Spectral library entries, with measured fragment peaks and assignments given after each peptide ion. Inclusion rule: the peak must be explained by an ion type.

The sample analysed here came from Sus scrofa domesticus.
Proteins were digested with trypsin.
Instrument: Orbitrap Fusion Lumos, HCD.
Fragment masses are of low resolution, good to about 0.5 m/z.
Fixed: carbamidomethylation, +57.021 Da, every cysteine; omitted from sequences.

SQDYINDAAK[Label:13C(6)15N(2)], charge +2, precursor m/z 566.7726
136.1|5 [imm Y] / 155.1|7 [y1] / 188.1|6 [a2] / 198.1|4 [b2-H2O] /
199.1|7 [b2-NH3] / 216.1|55 [b2] / 226.1|4 [y2] / 279.1|4 [y3-H2O] /
297.2|10 [y3] / 314.1|10 [b3-NH3] / 331.1|24 [b3] / 412.2|7 [y4] /
466.1|6 [a4] / 494.3|4 [b4] / 526.2|24 [y5] / 527.3|5 [y5+i] /
639.3|32 [y6] / 640.3|10 [y6+i] / 802.3|32 [y7] / 803.3|18 [y7+i] /
917.3|100 [y8] / 918.3|49 [y8+i] / 961.4|6 [b9-NH3] / 1028.3|12 [y9-NH3] /
1029.4|6 [y9-NH3+i]
Conf.: near certain, 99%